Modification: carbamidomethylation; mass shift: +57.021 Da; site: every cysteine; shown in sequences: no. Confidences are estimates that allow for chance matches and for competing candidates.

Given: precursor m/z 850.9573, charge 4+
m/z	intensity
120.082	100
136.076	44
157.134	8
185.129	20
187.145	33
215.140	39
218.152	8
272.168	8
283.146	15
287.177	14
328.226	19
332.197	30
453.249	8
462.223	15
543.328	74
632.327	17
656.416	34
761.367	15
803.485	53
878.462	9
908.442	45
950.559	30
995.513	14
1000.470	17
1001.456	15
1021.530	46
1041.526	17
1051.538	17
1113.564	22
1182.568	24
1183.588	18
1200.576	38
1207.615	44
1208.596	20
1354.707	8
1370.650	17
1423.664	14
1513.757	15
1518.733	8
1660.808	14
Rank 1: TLLVSAPGLGQYVSGAILFEETLYQSTTEGKK 60%
Measured neutral mass: 3399.800 Da
Peak assignments: 120.082 = immonium F; 136.076 = immonium Y; 187.145 = a2; 215.140 = b2; 328.226 = b3; 453.249 = int. PGLGQ; 878.462 = y8; 1041.526 = y9; 1051.538 = y19^2+; 1513.757 = y13; 1660.808 = y14

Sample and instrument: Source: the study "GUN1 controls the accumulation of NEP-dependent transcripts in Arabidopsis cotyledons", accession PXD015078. The sample is from Arabidopsis thaliana. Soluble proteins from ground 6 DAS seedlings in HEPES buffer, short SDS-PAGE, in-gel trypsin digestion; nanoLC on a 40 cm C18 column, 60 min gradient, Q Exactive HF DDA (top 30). Recorded for this sample: strain: Col-0; genotype: wild type; material: seedlings (cotyledons); treatment: lincomycin; time: 6 days after sowing; extract: soluble protein fraction. Protease for the digest: trypsin.